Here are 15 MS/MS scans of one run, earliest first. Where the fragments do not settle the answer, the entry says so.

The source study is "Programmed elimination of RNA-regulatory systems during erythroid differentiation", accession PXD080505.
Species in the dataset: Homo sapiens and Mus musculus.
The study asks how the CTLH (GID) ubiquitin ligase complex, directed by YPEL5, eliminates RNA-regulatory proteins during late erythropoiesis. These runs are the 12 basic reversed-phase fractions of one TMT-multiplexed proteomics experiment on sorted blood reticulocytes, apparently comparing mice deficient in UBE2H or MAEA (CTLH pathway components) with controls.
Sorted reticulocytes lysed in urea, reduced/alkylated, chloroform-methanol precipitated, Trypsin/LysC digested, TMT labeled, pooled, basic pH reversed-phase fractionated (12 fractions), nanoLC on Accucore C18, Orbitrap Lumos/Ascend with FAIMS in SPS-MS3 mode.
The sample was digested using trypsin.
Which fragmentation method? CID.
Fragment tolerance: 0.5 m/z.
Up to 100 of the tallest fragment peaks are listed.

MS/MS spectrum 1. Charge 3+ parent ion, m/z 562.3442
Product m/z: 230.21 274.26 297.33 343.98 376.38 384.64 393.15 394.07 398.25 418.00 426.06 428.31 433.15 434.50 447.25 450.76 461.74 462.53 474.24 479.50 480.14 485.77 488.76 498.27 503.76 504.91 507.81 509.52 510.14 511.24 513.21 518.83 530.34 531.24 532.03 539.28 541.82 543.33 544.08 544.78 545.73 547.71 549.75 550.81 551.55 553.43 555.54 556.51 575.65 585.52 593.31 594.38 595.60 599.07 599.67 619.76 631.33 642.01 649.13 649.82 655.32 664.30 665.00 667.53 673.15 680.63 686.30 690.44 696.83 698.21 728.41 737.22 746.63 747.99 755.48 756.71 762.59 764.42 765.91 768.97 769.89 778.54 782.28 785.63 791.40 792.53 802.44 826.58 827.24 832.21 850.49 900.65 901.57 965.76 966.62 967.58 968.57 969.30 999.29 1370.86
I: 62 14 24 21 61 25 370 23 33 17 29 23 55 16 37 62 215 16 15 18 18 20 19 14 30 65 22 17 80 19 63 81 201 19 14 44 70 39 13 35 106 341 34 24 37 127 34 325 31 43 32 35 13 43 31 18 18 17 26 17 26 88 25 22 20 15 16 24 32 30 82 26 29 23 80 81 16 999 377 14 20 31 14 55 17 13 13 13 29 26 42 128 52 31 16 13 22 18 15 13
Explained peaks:
* 376.38 = y1
* 447.25 = y2
* 900.65 = y6
* 450.76 = y6++
* 343.98 = b2++
* 785.63 = b3
* 393.15 = b3++
* 461.74 = b4++
* 518.83 = b5++
* 530.34 = y3-H2O
* 510.14 = b5-H2O++
* 556.51 = p-H2O+++
* 531.24 = y3-H2O M+1
* 901.57 = y6 M+1
Peptide call: [+229.1629]-K[+229.1629]VVDNTTAK[+229.1629] plus a sodium ion in place of a proton (+21.982 Da), site not determined 90%
Neutral mass: 1684.011 Da

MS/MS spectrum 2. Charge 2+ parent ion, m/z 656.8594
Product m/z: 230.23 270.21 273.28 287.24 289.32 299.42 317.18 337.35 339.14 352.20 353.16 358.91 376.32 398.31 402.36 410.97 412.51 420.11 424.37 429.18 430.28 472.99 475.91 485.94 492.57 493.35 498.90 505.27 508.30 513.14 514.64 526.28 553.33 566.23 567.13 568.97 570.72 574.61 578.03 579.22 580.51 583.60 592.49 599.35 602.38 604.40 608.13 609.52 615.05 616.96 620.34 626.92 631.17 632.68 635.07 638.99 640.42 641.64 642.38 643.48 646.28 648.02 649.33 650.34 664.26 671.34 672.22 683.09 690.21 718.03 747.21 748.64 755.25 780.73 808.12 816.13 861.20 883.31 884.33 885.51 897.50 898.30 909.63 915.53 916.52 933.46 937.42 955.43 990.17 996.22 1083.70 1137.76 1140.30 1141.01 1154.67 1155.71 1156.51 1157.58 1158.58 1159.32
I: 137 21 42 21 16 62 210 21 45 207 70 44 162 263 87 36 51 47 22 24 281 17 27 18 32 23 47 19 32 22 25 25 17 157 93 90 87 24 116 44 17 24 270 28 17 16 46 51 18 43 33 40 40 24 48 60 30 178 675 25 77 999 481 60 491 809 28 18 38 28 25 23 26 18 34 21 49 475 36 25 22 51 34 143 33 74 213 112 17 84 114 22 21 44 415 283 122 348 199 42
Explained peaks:
* 376.32 = y1
* 505.27 = y2
* 592.49 = y3
* 649.33 = y4
* 883.31 = y6
* 317.18 = b1
* 430.28 = b2
* 664.26 = b4
* 937.42 = b7
* 646.28 = b4-H2O
* 402.36 = a2
* 648.02 = p-H2O++
* 650.34 = y4 M+1
* 884.33 = y6 M+1
Peptide call: [+229.1629]-SIPDGSEK[+229.1629] plus a sodium ion in place of a proton (+21.982 Da), site not determined 90%
Neutral mass: 1311.704 Da

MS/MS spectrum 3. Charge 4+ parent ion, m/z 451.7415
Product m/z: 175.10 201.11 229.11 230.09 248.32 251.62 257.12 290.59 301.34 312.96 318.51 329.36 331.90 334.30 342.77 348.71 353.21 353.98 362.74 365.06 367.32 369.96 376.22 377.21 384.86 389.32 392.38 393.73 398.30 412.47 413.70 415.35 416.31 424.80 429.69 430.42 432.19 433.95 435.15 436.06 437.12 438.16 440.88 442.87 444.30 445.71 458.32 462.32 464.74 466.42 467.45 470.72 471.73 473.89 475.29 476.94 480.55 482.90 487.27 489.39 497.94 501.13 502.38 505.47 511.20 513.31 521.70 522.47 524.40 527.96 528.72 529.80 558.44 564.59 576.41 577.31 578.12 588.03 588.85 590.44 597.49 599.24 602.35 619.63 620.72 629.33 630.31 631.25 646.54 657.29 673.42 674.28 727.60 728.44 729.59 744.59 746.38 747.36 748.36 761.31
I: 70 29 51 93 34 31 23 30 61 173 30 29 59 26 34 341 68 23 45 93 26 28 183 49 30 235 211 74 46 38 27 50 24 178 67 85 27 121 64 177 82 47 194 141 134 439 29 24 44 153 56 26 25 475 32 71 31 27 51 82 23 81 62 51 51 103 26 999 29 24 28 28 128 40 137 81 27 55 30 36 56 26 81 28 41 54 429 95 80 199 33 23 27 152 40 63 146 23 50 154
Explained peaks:
* 376.22 = y1
* 513.31 = y2
* 473.89 = y6++
* 522.47 = y7++
* 348.71 = y7+++
* 392.38 = y8+++
* 501.13 = b3
* 630.31 = b4
* 761.31 = b5
* 602.35 = a4
* 377.21 = y1 M+1
* 631.25 = b4 M+1
Peptide call: [+229.1629]-TVAEMPPAQDHK[+229.1629] and a sodium ion in place of a proton (+21.982 Da), position not fixed by the fragments 90%
Neutral mass: 1802.937 Da

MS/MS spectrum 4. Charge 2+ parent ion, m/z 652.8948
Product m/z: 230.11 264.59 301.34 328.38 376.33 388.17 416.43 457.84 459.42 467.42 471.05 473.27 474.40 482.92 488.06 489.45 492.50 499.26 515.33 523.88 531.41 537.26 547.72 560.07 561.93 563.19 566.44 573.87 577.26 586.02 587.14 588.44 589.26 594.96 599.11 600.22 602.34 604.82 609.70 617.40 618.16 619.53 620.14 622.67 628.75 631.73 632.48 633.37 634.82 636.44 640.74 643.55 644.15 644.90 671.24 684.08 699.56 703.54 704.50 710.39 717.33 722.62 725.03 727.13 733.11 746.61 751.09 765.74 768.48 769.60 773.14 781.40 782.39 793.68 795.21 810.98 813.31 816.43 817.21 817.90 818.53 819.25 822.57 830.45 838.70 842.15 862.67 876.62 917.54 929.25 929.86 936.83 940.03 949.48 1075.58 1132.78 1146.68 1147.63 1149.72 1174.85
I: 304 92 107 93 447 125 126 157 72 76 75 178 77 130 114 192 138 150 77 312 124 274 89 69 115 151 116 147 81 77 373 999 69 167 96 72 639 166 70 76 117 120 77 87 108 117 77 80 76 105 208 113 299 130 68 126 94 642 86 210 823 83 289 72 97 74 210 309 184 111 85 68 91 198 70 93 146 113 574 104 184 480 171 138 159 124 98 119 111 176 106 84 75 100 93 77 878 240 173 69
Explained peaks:
* 376.33 = y1
* 489.45 = y2
* 602.34 = y3
* 717.33 = y4
* 301.34 = b1
* 473.27 = b3
* 588.44 = b4
* 703.54 = b5
* 816.43 = b6
* 644.15 = p-H2O++
* 474.40 = b3 M+1
* 589.26 = b4 M+1
* 704.50 = b5 M+1
Peptide call: [+229.1629]-ATADDLIK[+229.1629] 75%; or [+229.1629]-ASAELDIK[+229.1629] 20%
Neutral mass: 1303.775 Da

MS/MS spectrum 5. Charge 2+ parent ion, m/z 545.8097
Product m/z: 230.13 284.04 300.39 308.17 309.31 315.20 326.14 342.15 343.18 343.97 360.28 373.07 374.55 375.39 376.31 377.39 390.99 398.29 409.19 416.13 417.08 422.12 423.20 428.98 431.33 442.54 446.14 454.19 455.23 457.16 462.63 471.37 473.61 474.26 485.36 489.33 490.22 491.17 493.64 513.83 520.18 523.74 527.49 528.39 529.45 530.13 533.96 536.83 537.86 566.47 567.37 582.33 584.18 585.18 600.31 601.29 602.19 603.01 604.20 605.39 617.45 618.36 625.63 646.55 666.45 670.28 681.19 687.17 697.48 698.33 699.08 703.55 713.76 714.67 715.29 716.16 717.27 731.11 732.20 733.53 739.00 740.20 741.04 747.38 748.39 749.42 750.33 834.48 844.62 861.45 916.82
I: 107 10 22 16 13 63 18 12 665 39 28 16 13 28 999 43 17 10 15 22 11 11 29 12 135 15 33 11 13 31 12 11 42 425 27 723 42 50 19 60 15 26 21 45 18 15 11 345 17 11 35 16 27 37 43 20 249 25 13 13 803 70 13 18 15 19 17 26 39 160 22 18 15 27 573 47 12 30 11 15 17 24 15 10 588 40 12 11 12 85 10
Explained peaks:
* 376.31 = y1
* 489.33 = y2
* 617.45 = y3
* 748.39 = y4
* 861.45 = y5
* 431.33 = y5++
* 230.13 = b2
* 343.18 = b3
* 474.26 = b4
* 602.19 = b5
* 715.29 = b6
* 600.31 = y3-NH3
* 457.16 = b4-NH3
* 584.18 = b5-H2O
* 585.18 = b5-NH3
* 698.33 = b6-NH3
* 315.20 = a3
* 536.83 = p-H2O++
* 377.39 = y1 M+1
* 490.22 = y2 M+1
* 601.29 = y3-NH3 M+1
* 603.01 = b5 M+1
* 618.36 = y3 M+1
* 716.16 = b6 M+1
* 749.42 = y4 M+1
Peptide call: NDLMQLK[+229.1629] 98%
Modified residues: a TMT 6/10/11-plex tag on K7; Calculated mass: 1089.6055 Da; Error: -0.6 ppm; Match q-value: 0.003; Neutral mass: 1089.605 Da; Order not shown by the fragments: N1-D2

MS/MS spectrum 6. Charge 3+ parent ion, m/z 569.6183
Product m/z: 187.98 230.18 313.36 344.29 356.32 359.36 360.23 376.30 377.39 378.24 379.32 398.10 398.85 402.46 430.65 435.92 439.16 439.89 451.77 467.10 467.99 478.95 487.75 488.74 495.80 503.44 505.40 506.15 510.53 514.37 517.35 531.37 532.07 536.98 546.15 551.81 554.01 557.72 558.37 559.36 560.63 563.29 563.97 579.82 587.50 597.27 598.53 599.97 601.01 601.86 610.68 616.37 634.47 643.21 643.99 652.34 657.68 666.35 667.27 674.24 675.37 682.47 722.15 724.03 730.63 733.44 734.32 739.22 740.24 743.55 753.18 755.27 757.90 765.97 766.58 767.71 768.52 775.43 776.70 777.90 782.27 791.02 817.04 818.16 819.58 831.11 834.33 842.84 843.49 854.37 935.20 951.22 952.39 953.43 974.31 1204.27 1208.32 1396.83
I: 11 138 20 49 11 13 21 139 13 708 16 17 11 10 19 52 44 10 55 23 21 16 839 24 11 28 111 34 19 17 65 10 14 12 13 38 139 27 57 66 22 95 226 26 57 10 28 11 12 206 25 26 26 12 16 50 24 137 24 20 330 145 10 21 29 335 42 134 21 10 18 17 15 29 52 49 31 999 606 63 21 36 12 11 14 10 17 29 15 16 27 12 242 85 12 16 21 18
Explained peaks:
* 376.30 = y1
* 505.40 = y2
* 634.47 = y3
* 733.44 = y4
* 435.92 = y5++
* 517.35 = y6++
* 682.47 = y9++
* 344.29 = b1
* 587.50 = b3
* 487.75 = b6++
* 601.86 = b8++
* 666.35 = b9++
* 616.37 = y3-H2O
* 559.36 = a3
* 563.97 = p-H2O+++
* 377.39 = y1 M+1
* 734.32 = y4 M+1
Peptide call: [+229.1629]-NGWSYDVEEK[+229.1629] and a sodium ion in place of a proton (+21.982 Da), position not fixed by the fragments 90%
Neutral mass: 1705.833 Da

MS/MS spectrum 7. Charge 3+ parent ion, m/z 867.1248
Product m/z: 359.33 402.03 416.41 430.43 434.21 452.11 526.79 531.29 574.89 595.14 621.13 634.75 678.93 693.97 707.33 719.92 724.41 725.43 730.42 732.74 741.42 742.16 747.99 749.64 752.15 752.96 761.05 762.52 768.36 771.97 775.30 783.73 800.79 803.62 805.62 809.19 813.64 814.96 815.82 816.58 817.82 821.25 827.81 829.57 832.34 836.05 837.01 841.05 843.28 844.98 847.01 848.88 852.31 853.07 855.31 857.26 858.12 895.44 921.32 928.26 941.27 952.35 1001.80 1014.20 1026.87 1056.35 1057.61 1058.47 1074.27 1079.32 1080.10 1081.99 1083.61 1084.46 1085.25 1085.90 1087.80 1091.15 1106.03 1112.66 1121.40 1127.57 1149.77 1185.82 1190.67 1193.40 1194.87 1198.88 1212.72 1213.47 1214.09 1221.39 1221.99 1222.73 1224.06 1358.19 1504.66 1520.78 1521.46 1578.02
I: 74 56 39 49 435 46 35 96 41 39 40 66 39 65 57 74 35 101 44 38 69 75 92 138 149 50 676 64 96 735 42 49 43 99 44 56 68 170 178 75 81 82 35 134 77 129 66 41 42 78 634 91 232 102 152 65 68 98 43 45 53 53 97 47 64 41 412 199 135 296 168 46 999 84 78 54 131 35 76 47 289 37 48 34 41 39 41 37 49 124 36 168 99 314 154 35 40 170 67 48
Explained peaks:
* 434.21 = y4
* 771.97 = y12++
* 1121.40 = y19++
* 359.33 = b1
* 531.29 = b3
* 730.42 = b5
* 1057.61 = b8
* 821.25 = b11++
* 928.26 = b13++
* 1083.61 = b16++
* 1213.47 = b19++
* 829.57 = b6 or y13++
* 1058.47 = b8 M+1
Peptide call: [+229.1629]-EATQAVLDK[+229.1629]PETLSSDASTR with a sodium ion in place of a proton (+21.982 Da) (unlocalised) 90%
Neutral mass: 2598.353 Da

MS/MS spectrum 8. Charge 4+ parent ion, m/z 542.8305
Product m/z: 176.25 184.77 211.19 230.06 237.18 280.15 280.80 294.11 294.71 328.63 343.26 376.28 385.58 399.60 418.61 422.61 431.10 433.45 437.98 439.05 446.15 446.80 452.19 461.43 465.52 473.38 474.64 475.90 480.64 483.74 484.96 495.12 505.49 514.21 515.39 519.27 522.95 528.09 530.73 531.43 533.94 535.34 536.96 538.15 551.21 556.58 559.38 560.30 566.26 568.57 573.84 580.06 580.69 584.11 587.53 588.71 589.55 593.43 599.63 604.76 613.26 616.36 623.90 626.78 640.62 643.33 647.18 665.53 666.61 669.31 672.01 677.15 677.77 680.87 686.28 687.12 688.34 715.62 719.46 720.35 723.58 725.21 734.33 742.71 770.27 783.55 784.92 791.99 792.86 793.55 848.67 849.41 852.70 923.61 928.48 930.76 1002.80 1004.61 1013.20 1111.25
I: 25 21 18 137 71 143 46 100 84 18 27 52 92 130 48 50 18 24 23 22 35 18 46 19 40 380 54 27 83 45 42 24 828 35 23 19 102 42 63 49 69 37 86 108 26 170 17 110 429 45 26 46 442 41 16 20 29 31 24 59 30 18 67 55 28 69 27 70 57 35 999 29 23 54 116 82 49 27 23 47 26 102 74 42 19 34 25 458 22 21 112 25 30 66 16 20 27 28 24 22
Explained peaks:
* 376.28 = y1
* 473.38 = y2
* 923.61 = y6
* 580.69 = y8++
* 686.28 = y10++
* 294.11 = b1++
* 399.60 = b3++
* 505.49 = b5++
* 848.67 = b11++
* 566.26 = b11+++
Peptide call: [+229.1629]-K[+229.1629]PLPDHVSIVEPK[+229.1629] and a sodium ion in place of a proton (+21.982 Da), position not fixed by the fragments 90%
Neutral mass: 2167.293 Da

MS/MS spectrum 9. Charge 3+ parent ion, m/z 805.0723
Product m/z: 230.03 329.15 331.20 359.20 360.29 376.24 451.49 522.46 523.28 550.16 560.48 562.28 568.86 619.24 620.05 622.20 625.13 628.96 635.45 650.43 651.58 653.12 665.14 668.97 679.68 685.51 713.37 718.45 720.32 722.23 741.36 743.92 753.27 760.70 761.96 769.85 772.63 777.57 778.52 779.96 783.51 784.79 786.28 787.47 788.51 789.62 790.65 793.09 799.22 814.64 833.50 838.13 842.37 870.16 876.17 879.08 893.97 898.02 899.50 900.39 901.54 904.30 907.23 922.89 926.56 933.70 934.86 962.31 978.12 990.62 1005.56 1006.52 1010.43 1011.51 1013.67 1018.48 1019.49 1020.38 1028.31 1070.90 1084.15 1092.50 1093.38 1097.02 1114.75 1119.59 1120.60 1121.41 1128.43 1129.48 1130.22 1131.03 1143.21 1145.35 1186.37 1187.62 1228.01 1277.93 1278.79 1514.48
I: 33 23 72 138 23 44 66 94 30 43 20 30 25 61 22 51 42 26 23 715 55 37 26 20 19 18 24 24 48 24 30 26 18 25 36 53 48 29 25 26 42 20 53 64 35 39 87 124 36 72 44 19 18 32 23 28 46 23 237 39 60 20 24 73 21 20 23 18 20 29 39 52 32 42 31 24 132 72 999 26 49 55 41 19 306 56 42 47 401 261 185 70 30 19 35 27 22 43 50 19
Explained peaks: none made
Peptide call: no confident match
Neutral mass: 2412.195 Da

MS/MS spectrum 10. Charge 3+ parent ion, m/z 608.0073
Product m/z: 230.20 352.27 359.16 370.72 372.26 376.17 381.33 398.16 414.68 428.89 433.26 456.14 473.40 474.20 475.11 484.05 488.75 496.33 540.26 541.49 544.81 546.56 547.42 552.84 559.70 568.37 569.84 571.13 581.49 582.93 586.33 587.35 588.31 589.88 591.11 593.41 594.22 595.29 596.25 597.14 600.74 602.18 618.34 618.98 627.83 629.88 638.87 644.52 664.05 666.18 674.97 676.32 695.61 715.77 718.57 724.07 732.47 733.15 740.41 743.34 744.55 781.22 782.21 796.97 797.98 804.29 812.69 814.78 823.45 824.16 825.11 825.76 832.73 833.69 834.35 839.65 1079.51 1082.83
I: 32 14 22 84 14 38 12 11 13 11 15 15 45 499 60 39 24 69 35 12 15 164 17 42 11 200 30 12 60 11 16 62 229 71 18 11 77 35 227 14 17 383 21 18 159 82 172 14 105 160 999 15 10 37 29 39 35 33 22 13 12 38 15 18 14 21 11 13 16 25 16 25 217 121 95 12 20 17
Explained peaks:
* 376.17 = y1
* 546.56 = y3
* 740.41 = y5
* 370.72 = y5++
* 484.05 = y7++
* 1079.51 = y8
* 540.26 = y8++
* 618.34 = y9++
* 674.97 = y10++
* 732.47 = y11++
* 359.16 = b1
* 474.20 = b2
* 587.35 = b3
* 638.87 = b9++
* 629.88 = b9-H2O++
* 666.18 = y10-H2O++ or y4-NH3
* 602.18 = p-H2O+++
* 475.11 = b2 M+1
* 547.42 = y3 M+1
Peptide call: [+229.1629]-EDLRLPEGDLGK[+229.1629] and a sodium ion in place of a proton (+21.982 Da), position not fixed by the fragments 90%
Neutral mass: 1821.000 Da

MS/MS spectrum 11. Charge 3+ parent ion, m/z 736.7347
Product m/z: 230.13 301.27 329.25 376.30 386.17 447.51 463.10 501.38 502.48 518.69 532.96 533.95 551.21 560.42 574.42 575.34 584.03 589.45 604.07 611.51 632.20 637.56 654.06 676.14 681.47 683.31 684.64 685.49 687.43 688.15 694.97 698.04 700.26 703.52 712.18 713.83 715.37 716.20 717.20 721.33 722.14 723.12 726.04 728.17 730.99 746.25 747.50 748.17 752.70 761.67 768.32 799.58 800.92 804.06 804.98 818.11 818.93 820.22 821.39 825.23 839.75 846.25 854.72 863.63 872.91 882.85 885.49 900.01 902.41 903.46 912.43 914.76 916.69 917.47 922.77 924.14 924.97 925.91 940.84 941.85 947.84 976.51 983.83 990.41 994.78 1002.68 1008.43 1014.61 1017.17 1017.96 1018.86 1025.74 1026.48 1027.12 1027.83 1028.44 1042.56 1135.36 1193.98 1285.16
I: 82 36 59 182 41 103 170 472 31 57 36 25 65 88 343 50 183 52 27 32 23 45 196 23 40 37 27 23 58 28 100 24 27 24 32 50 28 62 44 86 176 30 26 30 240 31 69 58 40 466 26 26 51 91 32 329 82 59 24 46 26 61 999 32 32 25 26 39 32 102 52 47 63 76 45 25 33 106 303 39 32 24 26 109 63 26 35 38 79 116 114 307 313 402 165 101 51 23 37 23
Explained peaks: none made
Peptide call: not identified
Neutral mass: 2207.182 Da

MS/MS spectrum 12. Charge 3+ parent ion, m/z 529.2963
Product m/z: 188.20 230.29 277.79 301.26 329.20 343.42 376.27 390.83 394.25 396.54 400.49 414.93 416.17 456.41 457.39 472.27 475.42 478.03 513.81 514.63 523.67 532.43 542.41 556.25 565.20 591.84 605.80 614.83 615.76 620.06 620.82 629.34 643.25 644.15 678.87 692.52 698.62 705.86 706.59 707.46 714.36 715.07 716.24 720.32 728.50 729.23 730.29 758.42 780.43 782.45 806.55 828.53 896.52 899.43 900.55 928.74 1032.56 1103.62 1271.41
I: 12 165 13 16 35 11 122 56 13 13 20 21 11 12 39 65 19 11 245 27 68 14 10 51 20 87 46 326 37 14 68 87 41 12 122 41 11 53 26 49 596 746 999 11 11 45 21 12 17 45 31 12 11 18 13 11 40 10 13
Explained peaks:
* 376.27 = y1
* 390.83 = y5++
* 472.27 = y6++
* 629.34 = y8++
* 329.20 = b1
* 643.25 = b3
* 806.55 = b4
* 605.80 = b8++
* 644.15 = b3 M+1
Peptide call: [+229.1629]-VQWYPEGVK[+229.1629] with a sodium ion in place of a proton (+21.982 Da); the site is not settled 40%; or another sequence or form 60%
Neutral mass: 1584.867 Da

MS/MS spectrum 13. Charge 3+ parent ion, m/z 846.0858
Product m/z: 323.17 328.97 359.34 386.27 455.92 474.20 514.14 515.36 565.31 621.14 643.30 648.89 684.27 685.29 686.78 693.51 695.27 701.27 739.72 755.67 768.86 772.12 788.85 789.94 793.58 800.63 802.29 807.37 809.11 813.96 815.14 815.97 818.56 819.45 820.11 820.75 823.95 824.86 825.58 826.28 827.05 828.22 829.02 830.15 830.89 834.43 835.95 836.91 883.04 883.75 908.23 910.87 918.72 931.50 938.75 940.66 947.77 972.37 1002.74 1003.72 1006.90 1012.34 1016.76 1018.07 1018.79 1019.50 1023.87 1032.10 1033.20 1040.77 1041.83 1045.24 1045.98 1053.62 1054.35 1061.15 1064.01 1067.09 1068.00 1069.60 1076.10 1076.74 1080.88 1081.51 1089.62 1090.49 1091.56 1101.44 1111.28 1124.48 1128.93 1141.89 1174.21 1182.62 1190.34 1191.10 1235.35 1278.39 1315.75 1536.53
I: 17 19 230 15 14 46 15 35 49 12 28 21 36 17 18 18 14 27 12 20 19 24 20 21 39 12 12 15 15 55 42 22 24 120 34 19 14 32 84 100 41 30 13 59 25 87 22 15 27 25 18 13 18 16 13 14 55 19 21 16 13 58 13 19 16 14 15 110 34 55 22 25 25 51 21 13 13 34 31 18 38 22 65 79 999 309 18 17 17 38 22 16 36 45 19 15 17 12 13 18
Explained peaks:
* 359.34 = y3
* 474.20 = y4
* 883.04 = y16++
* 1076.10 = y19++
* 643.30 = b3
* 515.36 = b6++
* 1032.10 = b16++
* 1089.62 = b17++
* 825.58 = b5-H2O
* 826.28 = b5-NH3
* 819.45 = b13-NH3++ or b13-H2O++
Peptide call: [+229.1629]-RQEEAWVIGSVVAC[+57.0215]PEDSPR with a sodium ion in place of a proton (+21.982 Da) (unlocalised) 90%
Neutral mass: 2535.236 Da

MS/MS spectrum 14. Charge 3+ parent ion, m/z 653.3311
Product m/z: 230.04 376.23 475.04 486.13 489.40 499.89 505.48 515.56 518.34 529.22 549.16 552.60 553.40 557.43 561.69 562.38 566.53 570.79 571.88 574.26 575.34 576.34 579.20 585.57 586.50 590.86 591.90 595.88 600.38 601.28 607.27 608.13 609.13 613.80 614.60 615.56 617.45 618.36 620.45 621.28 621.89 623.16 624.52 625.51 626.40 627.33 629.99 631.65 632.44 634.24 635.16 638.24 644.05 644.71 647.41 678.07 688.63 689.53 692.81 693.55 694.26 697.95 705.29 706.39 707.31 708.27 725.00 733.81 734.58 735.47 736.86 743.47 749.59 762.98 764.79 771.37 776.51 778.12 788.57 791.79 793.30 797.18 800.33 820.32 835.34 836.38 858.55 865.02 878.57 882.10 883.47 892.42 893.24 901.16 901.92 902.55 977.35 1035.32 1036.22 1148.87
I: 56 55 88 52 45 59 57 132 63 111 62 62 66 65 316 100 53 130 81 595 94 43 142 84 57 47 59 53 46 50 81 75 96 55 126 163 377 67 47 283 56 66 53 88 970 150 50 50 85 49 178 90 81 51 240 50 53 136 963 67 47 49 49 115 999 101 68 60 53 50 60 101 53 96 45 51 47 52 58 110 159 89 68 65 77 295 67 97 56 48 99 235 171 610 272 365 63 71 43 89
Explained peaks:
* 376.23 = y3
* 475.04 = y4
* 574.26 = y5
* 626.40 = y11++
* 762.98 = y14++
* 836.38 = y15++
* 707.31 = b5
* 529.22 = b8++
* 635.16 = b10++
* 692.81 = b11++
* 791.79 = b13++
* 892.42 = b15++
* 617.45 = y11-H2O++
* 883.47 = b15-H2O++ or y8-H2O
* 647.41 = p-H2O+++
* 575.34 = y5 M+1
* 708.27 = b5 M+1
Peptide call: [+229.1629]-GFGTDEQAIVDVVSNR, carrying a sodium ion in place of a proton (+21.982 Da) at an undetermined site 90%
Neutral mass: 1956.971 Da

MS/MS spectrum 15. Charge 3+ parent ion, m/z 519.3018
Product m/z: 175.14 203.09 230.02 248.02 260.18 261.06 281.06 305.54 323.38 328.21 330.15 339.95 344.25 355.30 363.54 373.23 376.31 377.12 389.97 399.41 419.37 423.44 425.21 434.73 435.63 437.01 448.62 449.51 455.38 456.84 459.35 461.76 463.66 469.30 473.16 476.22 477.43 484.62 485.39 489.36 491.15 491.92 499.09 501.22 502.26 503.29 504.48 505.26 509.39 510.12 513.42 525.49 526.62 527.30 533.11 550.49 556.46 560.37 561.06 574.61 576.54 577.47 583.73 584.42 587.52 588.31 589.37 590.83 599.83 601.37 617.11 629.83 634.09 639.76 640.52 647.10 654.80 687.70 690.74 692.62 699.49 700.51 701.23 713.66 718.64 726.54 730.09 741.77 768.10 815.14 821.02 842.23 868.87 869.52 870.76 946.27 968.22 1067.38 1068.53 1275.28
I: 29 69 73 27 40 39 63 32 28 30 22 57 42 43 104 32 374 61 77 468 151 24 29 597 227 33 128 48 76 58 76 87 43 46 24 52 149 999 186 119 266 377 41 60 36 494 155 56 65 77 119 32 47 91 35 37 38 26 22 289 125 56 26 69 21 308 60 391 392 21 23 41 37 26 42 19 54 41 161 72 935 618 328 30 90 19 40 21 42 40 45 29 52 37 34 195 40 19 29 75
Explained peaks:
* 376.31 = y1
* 489.36 = y2
* 588.31 = y3
* 363.54 = y4++
* 455.38 = y6++
* 527.30 = y8++
* 503.29 = b2
* 560.37 = b3
* 484.62 = b7++
* 1067.38 = b8
* 590.83 = b9++
* 513.42 = p-H2O+++
* 377.12 = y1 M+1
* 504.48 = b2 M+1
* 589.37 = y3 M+1
Peptide call: [+229.1629]-C[+57.0215]LGSALDVIK[+229.1629] with a sodium ion in place of a proton (+21.982 Da) (unlocalised) 90%
Neutral mass: 1554.884 Da